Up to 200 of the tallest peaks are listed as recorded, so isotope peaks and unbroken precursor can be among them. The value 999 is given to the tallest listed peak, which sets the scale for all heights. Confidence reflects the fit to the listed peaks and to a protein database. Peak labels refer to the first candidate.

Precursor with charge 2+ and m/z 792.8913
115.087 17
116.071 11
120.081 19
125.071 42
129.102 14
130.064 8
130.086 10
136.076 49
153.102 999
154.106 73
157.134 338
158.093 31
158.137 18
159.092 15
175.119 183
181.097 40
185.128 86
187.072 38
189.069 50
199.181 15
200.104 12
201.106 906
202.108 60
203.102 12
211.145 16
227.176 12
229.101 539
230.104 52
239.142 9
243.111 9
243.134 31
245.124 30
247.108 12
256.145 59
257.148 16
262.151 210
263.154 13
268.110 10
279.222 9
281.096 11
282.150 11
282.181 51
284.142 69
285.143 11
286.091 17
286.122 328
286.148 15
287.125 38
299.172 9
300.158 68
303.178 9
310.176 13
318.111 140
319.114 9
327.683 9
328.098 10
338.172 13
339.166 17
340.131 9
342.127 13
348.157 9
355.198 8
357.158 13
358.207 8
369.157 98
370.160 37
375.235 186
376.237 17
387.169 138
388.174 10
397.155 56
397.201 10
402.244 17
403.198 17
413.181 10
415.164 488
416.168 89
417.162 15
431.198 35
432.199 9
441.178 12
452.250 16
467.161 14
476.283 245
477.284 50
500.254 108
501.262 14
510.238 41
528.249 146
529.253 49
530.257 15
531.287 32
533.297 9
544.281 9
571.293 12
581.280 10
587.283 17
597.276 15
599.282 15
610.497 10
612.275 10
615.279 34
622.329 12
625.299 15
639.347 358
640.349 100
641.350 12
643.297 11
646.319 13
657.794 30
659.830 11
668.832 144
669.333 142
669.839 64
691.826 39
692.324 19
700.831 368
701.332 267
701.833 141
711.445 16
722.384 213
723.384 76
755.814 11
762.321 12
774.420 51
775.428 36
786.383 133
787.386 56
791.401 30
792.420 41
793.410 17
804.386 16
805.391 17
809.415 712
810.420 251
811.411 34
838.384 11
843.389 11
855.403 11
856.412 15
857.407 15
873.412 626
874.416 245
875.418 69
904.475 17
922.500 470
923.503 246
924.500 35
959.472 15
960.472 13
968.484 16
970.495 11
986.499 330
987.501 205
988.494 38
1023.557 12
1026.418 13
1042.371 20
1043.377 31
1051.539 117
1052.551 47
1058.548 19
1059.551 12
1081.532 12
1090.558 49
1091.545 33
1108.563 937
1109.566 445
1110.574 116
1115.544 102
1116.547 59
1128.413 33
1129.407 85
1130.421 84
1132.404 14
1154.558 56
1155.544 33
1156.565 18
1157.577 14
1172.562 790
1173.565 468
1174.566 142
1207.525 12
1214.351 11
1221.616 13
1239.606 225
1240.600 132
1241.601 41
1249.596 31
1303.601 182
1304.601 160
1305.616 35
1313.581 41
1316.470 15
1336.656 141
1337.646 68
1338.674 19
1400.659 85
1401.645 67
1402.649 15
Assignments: [(175.12, "y1"), (262.15, "y2"), (375.24, "y3"), (476.28, "y4"), (639.35, "y5"), (786.38, "y6"), (873.41, "y7"), (986.50, "y8"), (1115.54, "y9"), (1172.56, "y10"), (1303.60, "y11"), (1400.66, "y12"), (700.83, "y12++"), (185.13, "b2"), (282.18, "b3"), (599.28, "b6"), (158.09, "y1-NH3"), (245.12, "y2-NH3"), (358.21, "y3-NH3"), (722.38, "y6-CH4SO"), (809.42, "y7-CH4SO"), (855.40, "y7-H2O"), (922.50, "y8-CH4SO"), (968.48, "y8-H2O"), (1051.54, "y9-CH4SO"), (1108.56, "y10-CH4SO"), (1154.56, "y10-H2O"), (1155.54, "y10-NH3"), (1239.61, "y11-CH4SO"), (643.30, "y11-H2O++"), (1336.66, "y12-CH4SO"), (668.83, "y12-CH4SO++"), (691.83, "y12-H2O++"), (581.28, "b6-H2O"), (157.13, "a2"), (571.29, "a6"), (286.12, "int(PMG)"), (300.16, "int(GEL)"), (318.11, "int(MGE)"), (348.16, "int(LSM(ox))"), (415.16, "int(PMGE)"), (431.20, "int(MGEL)"), (528.25, "int(PMGEL)"), (615.28, "int(PMGELS)"), (136.08, "Y immonium"), (158.14, "a2 13C"), (263.15, "y2 13C"), (287.13, "int(PMG) 13C"), (319.11, "int(MGE) 13C"), (376.24, "y3 13C"), (416.17, "int(PMGE) 13C"), (432.20, "int(MGEL) 13C"), (477.28, "y4 13C"), (529.25, "int(PMGEL) 13C"), (530.26, "int(PMGEL) 13C2"), (640.35, "y5 13C"), (641.35, "y5 13C2"), (669.33, "y12-CH4SO++ 13C"), (669.84, "y12-CH4SO++ 13C2"), (692.32, "y12-H2O++ 13C"), (701.33, "y12++ 13C"), (701.83, "y12++ 13C2"), (723.38, "y6-CH4SO 13C"), (787.39, "y6 13C"), (810.42, "y7-CH4SO 13C"), (874.42, "y7 13C"), (875.42, "y7 13C2"), (923.50, "y8-CH4SO 13C"), (924.50, "y8-CH4SO 13C2"), (987.50, "y8 13C"), (1052.55, "y9-CH4SO 13C"), (1109.57, "y10-CH4SO 13C"), (1110.57, "y10-CH4SO 13C2"), (1116.55, "y9 13C"), (1173.57, "y10 13C"), (1174.57, "y10 13C2"), (1240.60, "y11-CH4SO 13C"), (1241.60, "y11-CH4SO 13C2"), (1304.60, "y11 13C"), (1305.62, "y11 13C2")]
Peptide candidates:
- AIPMGELSM(ox)YTLSR [almost certain, 99%]
Error: -0.4 ppm | Explained intensity: 70% | Source protein: Voltage-dependent calcium channel gamma-4 subunit (CACNG4, Q9UBN1) | Position in protein: 268-281 | Species: Homo sapiens | Measured neutral mass: 1583.768 Da | Order taken from the database: A1-I2

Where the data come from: Sample species: Homo sapiens. Which fragmentation method? HCD.